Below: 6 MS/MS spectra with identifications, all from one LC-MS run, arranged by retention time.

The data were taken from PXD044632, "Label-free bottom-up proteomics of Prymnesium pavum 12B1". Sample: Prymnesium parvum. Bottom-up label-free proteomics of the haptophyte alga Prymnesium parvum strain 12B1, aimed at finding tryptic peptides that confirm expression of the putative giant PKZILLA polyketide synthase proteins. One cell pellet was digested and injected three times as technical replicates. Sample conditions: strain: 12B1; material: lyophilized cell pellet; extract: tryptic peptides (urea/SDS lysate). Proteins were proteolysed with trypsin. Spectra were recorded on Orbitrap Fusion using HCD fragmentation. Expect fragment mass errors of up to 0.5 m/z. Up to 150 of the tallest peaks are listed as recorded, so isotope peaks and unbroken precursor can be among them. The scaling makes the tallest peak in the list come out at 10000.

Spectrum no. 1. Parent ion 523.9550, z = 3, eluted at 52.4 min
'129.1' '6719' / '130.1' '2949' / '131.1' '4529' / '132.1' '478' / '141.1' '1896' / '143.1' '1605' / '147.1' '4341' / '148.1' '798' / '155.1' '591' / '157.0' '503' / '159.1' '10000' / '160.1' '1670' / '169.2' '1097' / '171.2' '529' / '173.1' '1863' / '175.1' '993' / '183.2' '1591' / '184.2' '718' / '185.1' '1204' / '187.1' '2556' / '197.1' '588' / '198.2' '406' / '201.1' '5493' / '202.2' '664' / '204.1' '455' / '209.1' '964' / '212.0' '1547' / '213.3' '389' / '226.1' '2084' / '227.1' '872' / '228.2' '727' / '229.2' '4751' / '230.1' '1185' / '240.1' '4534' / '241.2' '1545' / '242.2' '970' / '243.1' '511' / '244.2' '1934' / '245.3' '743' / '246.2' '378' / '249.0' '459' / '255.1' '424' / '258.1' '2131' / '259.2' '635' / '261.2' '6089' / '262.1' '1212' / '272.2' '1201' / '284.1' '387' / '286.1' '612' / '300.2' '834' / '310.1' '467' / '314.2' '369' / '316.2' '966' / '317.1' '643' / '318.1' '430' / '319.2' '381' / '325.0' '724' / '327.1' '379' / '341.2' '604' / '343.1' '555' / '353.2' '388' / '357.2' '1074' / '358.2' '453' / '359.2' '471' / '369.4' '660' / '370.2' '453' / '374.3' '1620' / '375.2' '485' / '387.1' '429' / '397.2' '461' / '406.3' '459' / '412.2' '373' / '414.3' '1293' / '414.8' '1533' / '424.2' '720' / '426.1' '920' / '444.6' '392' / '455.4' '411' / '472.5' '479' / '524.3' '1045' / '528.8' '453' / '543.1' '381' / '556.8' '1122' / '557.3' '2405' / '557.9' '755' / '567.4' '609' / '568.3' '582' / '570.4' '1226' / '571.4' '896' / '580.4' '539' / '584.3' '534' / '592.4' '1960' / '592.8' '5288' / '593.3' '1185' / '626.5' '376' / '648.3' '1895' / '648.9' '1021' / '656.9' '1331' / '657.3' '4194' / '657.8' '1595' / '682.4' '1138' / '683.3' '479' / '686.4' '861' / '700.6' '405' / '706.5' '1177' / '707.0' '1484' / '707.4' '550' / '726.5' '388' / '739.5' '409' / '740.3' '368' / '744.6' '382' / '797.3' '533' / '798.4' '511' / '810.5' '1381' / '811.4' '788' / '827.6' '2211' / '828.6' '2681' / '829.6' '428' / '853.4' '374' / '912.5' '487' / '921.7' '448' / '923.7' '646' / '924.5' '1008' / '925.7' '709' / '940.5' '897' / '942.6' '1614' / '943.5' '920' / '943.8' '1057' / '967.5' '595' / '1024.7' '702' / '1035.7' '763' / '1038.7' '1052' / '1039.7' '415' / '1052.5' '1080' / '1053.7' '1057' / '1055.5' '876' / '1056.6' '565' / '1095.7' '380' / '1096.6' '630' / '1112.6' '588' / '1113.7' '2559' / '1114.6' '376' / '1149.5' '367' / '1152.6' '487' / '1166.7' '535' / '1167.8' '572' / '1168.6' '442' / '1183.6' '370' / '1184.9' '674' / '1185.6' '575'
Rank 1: ASVEAGLDTRPVINK, very strong
Modified residues: none
Explained intensity: 38%
Cleavages seen: 11 of 14
Source protein: V-type proton ATPase subunit a (AB1Y20_021583, A0AB34JLY0)
Position in protein: 344-358
Species: Prymnesium parvum
Annotated peaks: 159.1 [b2], 129.1 [y1-18], 261.2 [y2], 592.8 [y11^2], 240.1 [b3-18], 131.1 [a2], 147.1 [y1], 657.3 [y12^2], 557.3 [y10^2], 827.6 [y7], 258.1 [b3], 244.2 [y2-17], 141.1 [b2-18], 374.3 [y3], 942.6 [y8], 810.5 [y7-17], 414.3 [y7^2], 570.4 [y5], 706.5 [y13^2], 943.5 [y8+i], 811.4 [y7-17+i], 1112.6 [y10], 375.2 [y3+i], 726.5 [y6]

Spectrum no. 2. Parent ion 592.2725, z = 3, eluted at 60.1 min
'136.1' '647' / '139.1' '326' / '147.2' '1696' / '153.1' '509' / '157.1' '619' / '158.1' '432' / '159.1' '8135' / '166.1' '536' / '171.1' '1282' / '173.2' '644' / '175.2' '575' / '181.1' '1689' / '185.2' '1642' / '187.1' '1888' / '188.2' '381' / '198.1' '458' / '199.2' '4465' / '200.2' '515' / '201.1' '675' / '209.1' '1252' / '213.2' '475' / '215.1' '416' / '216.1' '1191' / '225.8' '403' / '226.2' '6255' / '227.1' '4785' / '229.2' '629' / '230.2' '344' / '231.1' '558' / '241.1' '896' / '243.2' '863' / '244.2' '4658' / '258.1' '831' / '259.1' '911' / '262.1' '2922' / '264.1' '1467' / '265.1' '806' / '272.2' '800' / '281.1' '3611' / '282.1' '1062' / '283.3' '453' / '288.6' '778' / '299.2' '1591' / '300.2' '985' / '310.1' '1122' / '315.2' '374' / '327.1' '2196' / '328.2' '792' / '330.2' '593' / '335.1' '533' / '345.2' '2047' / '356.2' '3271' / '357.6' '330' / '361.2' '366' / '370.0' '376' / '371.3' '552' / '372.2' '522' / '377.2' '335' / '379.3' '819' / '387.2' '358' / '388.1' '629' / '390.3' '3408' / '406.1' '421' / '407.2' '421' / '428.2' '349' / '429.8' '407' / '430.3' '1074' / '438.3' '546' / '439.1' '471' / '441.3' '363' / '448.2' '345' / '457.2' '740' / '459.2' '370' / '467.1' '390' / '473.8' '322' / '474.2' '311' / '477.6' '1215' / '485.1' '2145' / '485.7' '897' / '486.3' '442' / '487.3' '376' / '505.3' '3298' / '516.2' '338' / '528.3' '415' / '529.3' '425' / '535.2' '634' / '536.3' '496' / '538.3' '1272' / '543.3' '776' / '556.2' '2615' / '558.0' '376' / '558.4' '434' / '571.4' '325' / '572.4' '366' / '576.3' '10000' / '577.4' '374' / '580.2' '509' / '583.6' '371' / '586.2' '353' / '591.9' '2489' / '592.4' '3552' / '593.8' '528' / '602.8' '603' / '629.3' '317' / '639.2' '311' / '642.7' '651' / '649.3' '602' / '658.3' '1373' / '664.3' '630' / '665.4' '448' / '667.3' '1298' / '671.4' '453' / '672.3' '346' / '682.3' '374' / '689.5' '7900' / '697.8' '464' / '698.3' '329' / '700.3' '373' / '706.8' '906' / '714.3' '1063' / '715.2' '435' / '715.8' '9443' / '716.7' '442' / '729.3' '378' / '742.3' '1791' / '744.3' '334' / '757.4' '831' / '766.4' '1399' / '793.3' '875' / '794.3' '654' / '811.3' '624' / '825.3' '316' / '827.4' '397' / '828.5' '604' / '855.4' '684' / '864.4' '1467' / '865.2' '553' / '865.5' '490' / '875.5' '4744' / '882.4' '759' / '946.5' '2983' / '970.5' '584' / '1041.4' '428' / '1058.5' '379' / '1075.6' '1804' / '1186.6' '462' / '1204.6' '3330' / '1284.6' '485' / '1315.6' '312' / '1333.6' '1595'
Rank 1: ENTPEEEAWLADKDK, very strong
Modified residues: none
Explained intensity: 48%
Cleavages seen: 13 of 14
Source protein: Uncharacterized protein (AB1Y20_017598, A0AB34JKP4)
Position in protein: 218-232
Species: Prymnesium parvum
Annotated peaks: 576.3 [y5], 715.8 [y12^2], 159.1 [imm(W)], 689.5 [y6], 226.2 [b2-18], 875.5 [y7], 244.2 [b2], 390.3 [y3], 1204.6 [y10], 505.3 [y4], 946.5 [y8], 262.1 [y2], 327.1 [b3-18], 345.2 [b3], 1075.6 [y9], 147.2 [y1], 1333.6 [y11], 766.4 [y13^2], 667.3 [y11^2], 538.3 [y9^2], 477.6 [y12^3], 216.1 [a2], 706.8 [y12-18^2], 757.4 [b13^2 or y13-18^2], 602.8 [y10^2], 438.3 [y7^2], 671.4 [y6-18], 577.4 [y5+i], 682.3 [b6-18], 700.3 [b6], 473.8 [y8^2]

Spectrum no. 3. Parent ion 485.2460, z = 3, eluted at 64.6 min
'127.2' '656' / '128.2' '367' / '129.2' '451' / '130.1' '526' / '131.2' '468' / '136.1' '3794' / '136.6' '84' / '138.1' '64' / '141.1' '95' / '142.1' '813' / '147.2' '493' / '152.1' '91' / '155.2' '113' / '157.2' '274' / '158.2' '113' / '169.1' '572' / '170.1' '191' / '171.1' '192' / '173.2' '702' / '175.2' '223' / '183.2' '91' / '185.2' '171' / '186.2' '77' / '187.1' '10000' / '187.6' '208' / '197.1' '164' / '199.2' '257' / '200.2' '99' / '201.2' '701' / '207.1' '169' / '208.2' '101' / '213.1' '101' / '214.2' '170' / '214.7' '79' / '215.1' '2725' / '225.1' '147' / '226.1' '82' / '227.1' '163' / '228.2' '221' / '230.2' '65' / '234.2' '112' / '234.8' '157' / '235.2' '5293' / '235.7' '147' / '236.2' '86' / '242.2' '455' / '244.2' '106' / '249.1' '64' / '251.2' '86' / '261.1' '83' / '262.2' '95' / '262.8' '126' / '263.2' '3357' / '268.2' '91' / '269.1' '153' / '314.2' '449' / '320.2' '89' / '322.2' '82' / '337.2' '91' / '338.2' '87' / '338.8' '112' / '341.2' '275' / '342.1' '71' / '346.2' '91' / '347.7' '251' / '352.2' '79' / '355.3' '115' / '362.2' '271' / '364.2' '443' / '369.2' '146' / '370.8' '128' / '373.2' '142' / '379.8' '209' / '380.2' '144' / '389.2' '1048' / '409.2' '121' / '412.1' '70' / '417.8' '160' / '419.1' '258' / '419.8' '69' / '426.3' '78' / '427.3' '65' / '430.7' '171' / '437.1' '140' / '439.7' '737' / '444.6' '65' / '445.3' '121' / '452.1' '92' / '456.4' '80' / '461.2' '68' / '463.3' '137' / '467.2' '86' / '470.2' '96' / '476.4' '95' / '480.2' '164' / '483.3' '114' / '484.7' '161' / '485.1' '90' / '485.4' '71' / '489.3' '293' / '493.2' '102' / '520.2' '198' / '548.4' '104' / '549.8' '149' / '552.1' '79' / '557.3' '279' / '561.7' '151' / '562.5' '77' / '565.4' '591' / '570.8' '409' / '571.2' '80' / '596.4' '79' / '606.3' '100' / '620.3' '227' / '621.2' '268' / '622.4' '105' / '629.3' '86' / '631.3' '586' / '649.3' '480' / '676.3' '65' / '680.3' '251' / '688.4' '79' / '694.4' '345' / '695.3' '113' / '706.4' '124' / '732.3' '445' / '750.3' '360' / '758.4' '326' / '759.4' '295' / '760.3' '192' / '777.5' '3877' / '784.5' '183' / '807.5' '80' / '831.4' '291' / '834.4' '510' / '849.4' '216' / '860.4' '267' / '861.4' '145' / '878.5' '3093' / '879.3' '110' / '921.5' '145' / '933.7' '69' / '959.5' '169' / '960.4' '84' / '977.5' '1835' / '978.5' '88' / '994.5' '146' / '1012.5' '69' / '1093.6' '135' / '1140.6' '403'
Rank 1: DVVYVTPDRFDK, very strong
Modified residues: none
Explained intensity: 50%
Cleavages seen: 8 of 11
Source protein: Pyruvate phosphate dikinase AMP/ATP-binding domain-containing protein (AB1Y20_016563, A0AB34IA73)
Position in protein: 936-947
Species: Prymnesium parvum
Annotated peaks: 187.1 [a2], 777.5 [y6], 136.1 [imm(Y)], 878.5 [y7], 215.1 [b2], 977.5 [y8], 389.2 [y6^2], 439.7 [y7^2], 565.4 [y4], 130.1 [y1-17], 147.2 [y1], 129.2 [y1-18], 314.2 [b3], 570.8 [y9^2], 1140.6 [y9], 489.3 [y8^2], 680.3 [y5], 620.3 [y10^2], 879.3 [y7+i], 978.5 [y8+i]

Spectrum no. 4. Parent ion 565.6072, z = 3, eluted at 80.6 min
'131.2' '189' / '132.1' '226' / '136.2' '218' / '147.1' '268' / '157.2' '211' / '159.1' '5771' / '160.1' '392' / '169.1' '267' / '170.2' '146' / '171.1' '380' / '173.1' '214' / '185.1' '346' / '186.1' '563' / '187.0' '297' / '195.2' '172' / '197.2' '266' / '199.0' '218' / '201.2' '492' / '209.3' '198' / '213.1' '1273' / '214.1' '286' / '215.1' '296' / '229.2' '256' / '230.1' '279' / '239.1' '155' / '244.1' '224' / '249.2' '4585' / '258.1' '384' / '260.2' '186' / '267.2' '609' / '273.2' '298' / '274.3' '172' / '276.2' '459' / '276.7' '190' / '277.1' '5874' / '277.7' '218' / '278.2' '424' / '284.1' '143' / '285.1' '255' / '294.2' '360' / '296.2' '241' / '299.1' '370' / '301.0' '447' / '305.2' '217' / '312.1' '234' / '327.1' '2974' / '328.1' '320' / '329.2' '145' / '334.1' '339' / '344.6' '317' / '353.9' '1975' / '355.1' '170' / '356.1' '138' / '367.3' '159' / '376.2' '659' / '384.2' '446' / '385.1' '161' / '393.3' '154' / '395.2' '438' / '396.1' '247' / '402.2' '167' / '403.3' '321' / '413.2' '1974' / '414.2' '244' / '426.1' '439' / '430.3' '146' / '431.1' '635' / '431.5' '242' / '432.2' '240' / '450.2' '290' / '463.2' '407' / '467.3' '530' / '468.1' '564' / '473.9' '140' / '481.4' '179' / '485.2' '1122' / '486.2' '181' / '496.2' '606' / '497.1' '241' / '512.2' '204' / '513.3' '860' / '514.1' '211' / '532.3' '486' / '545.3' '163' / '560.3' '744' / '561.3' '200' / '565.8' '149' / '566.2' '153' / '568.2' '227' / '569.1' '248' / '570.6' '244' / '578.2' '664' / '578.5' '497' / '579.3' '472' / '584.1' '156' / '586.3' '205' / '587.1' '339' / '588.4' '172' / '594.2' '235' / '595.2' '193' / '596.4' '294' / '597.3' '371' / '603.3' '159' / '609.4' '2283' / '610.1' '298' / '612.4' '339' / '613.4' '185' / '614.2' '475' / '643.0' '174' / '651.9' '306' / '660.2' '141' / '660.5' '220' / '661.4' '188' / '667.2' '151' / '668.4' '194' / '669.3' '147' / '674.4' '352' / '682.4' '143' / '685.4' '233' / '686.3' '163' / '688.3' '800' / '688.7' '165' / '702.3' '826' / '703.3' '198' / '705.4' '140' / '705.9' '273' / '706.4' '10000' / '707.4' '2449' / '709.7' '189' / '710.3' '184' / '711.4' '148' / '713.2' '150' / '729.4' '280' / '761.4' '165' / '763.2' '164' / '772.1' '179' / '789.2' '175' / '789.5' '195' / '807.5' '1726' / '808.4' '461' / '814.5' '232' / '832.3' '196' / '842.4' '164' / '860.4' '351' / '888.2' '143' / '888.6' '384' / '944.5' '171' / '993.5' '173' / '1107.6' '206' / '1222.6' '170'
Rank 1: FEVPDNWTPPVHEK, very strong
Modified residues: none
Explained intensity: 49%
Cleavages seen: 10 of 13
Source protein: Cyclic nucleotide-binding domain-containing protein (AB1Y20_006980, A0AB34J013)
Position in protein: 82-95
Species: Prymnesium parvum
Annotated peaks: 706.4 [y6], 277.1 [b2], 159.1 [imm(W)], 249.2 [a2], 707.4 [y6+i], 609.4 [y5], 353.9 [y6^2], 413.2 [y3], 807.5 [y7], 702.3 [b6], 376.2 [b3], 808.4 [y7+i], 276.2 [y2], 147.1 [y1], 414.2 [y3+i], 1107.6 [y9], 703.3 [b6+i]

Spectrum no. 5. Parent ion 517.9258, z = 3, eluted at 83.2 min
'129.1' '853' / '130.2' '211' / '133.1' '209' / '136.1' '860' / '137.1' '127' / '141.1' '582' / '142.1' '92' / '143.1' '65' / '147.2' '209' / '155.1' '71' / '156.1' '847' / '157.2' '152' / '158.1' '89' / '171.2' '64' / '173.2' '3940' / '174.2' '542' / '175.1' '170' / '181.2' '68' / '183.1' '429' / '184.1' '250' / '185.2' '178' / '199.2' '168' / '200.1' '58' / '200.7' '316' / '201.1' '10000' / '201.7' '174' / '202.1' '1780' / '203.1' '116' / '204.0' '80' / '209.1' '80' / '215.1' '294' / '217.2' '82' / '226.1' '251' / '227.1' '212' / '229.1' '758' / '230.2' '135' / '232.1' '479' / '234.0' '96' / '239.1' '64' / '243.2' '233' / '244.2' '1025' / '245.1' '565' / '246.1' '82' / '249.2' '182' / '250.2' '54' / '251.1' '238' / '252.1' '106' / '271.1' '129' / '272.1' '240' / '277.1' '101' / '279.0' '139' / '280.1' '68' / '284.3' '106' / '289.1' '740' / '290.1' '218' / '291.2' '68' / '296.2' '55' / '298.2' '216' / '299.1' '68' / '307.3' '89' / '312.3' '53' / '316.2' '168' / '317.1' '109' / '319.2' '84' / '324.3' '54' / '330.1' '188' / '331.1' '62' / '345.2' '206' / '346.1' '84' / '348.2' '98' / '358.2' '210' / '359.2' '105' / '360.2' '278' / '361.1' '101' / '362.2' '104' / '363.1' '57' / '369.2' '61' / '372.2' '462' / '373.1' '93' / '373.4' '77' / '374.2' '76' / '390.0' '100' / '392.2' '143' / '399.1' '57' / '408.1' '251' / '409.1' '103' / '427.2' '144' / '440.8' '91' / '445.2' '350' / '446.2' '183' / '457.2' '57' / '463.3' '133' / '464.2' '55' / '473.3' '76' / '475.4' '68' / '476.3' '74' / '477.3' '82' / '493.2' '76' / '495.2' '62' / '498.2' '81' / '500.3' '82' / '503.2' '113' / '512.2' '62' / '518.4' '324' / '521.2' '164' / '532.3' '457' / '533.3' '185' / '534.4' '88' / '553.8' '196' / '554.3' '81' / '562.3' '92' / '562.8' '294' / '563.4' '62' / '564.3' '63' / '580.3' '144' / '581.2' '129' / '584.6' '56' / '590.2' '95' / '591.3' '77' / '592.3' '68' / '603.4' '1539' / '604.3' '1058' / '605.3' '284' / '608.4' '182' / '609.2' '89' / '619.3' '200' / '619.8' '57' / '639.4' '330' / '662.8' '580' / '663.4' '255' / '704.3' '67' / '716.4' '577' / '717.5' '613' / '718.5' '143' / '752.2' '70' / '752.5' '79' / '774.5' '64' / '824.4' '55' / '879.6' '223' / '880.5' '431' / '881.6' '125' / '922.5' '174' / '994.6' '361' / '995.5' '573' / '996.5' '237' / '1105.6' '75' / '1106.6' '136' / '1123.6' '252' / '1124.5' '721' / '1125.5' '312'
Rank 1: DISLEDYIAC(cam)KPK, very strong
Modified residues: carbamidomethylation on C10
Explained intensity: 39%
Cleavages seen: 10 of 12
Source protein: Small ribosomal subunit protein uS7 domain-containing protein (AB1Y20_010443, A0AB34IPS4)
Position in protein: 23-35
Species: Prymnesium parvum
Annotated peaks: 201.1 [a2], 603.4 [y5], 244.2 [y2], 136.1 [imm(Y)], 129.1 [y1-18], 229.1 [b2], 716.4 [y6], 372.2 [y3], 532.3 [y4], 994.6 [y8], 1123.6 [y9], 226.1 [y2-18], 879.6 [y7], 298.2 [b3-18], 147.2 [y1], 533.3 [y4+i], 373.1 [y3+i]

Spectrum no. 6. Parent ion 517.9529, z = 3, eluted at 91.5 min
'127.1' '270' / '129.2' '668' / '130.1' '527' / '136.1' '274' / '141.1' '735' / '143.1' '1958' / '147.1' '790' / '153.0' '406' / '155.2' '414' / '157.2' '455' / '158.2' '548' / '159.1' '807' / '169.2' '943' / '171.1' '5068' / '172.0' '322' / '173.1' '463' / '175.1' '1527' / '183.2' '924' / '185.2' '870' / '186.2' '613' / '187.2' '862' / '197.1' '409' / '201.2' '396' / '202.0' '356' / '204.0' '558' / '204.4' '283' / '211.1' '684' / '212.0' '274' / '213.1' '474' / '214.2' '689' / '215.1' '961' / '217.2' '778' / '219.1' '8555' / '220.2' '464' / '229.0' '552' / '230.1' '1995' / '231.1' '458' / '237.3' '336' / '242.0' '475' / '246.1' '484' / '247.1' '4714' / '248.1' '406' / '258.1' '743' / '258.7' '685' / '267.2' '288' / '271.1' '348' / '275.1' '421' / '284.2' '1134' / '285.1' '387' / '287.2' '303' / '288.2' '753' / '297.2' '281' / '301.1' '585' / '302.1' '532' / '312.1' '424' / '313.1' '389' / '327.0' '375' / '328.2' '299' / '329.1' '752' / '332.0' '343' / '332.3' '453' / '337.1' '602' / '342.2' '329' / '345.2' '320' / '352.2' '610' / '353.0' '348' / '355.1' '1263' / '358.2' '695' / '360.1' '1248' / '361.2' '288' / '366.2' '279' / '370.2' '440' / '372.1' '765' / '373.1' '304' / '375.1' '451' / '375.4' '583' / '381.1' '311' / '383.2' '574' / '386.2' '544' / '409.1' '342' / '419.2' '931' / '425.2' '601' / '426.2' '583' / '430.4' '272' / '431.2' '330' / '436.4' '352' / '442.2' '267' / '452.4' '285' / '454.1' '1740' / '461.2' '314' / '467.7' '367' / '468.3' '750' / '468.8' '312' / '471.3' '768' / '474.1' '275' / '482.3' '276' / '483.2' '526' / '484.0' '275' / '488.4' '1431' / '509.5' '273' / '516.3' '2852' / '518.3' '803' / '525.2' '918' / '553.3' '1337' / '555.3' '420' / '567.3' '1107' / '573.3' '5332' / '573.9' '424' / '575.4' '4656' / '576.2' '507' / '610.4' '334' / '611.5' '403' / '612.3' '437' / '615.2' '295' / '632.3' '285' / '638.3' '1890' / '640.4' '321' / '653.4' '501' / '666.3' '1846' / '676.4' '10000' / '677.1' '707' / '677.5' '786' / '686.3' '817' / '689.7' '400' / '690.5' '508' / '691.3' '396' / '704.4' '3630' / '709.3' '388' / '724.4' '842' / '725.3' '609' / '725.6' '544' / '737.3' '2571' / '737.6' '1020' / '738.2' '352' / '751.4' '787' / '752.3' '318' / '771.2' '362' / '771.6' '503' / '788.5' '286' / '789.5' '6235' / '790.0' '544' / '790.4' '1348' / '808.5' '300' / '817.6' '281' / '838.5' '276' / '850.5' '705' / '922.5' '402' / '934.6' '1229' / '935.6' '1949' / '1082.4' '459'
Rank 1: AADNVFPIIEHVVK, strong
Modified residues: none
Explained intensity: 10%
Cleavages seen: 10 of 13
Source protein: adenosylhomocysteine nucleosidase (AB1Y20_003143, A0AB34JDG5)
Position in protein: 226-239
Species: Prymnesium parvum
Annotated peaks: 230.1 [a3], 143.1 [b2], 454.1 [b5-17], 355.1 [b4-17], 934.6 [y8], 419.2 [y7^2], 724.4 [y6], 147.1 [y1], 372.1 [b4], 258.1 [b3], 246.1 [y2], 345.2 [y3], 482.3 [y4]